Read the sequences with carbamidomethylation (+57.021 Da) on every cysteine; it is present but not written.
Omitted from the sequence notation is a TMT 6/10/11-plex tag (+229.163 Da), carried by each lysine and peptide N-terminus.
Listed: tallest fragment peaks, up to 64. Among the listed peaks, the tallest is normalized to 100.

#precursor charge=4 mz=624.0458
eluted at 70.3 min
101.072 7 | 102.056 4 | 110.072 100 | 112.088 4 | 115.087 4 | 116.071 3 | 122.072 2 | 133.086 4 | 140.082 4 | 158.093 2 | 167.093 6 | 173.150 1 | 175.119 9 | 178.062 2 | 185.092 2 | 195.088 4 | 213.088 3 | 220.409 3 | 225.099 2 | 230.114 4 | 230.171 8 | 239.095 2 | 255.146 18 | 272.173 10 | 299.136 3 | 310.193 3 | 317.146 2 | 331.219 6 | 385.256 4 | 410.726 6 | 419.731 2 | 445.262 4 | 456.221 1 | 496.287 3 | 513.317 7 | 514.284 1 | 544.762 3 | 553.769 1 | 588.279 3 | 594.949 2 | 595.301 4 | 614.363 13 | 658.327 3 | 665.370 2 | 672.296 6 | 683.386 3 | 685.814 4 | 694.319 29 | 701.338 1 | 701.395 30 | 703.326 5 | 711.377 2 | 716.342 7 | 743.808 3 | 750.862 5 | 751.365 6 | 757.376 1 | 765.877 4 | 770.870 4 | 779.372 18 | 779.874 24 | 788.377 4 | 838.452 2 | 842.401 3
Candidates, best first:
  TNS(+79.97)SDSERSPDLGHSTQIPR: low
  TNSS(+79.97)DSERSPDLGHSTQIPR: very low
  TNSSDS(+79.97)ERSPDLGHSTQIPR: very low
  TNSSDSERS(+79.97)PDLGHSTQIPR: very low
Source protein: Phosphofurin acidic cluster sorting protein 1 (Pacs1, Q8K212)
Peak labels for the leading candidate:
175.119 y1
272.173 y2
385.256 y3
513.317 y4
614.363 y5
701.395 y6
838.452 y7
419.731 y7++
331.219 b1
445.262 b2
158.093 y1-NH3
255.146 y2-NH3
496.287 y4-NH3
683.386 y6-H2O
410.726 y7-H2O++
514.284 b3-H3PO4
716.342 b5-H3PO4
544.762 b8-H3PO4++
588.279 b9-H3PO4++
694.319 b11-H3PO4++
750.862 b12-H3PO4++
779.372 b13-H3PO4++
167.093 int GH-CO
185.092 int SP
195.088 int GH
213.088 int PD
225.099 int HS
230.114 int TQ
299.136 int STQ-H2O
317.146 int STQ
456.221 int RSPD
101.072 imm Q
102.056 imm E
110.072 imm H
112.088 imm R-NH3
230.171 intact tag
751.365 b12-H3PO4++ iso1
779.874 b13-H3PO4++ iso1

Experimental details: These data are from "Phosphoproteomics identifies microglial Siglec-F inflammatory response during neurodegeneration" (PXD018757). Biological source: Mus musculus. Conditions of this sample: method: TMT labelled, phosphopeptide enrichment, LC-MS/MS. The peptides result from digestion with trypsin. Fragmentation by HCD.